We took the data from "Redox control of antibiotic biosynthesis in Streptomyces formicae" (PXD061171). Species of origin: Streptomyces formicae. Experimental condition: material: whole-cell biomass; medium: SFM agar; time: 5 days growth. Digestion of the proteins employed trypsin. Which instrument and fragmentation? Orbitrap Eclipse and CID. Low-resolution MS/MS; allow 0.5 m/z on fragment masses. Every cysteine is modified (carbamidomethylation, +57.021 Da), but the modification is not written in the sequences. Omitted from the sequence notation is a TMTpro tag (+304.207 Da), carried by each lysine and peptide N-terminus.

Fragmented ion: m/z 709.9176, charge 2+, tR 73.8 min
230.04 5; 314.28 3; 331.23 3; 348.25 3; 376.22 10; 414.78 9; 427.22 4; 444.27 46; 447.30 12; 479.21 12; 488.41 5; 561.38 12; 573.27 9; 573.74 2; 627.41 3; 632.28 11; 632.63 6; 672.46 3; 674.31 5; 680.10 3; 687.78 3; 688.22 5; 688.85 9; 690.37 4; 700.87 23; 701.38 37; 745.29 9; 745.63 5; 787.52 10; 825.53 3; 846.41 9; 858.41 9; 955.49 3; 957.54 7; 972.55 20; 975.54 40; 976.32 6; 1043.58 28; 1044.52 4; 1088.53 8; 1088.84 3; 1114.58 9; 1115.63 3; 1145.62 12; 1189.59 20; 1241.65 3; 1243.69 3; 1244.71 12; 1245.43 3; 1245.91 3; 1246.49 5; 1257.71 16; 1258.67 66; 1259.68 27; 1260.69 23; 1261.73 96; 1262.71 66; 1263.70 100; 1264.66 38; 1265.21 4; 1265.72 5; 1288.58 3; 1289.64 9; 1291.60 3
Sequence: AANALTELGVR
P(correct): 99%
Formula: C55[13C]7H108N16[15N]2O19
Mass error: -0.5 ppm
Protein match: Acetyl-coenzyme A synthetase (acsA, A0A291QD06)
Taxon: Streptomyces formicae
Neutral mass: 1417.821 Da
Interpreted peaks:
331.23: y3
444.27: y4
573.27: y5
674.31: y6
787.52: y7
858.41: y8
972.55: y9
1043.58: y10
376.22: b1
447.30: b2
561.38: b3
632.28: b4
846.41: b6
975.54: b7
1088.53: b8
1145.62: b9
1244.71: b10
427.22: y4-NH3
955.49: y9-NH3
957.54: b7-H2O
348.25: a1
701.38: precursor-H2O 2+
1044.52: y10 isotope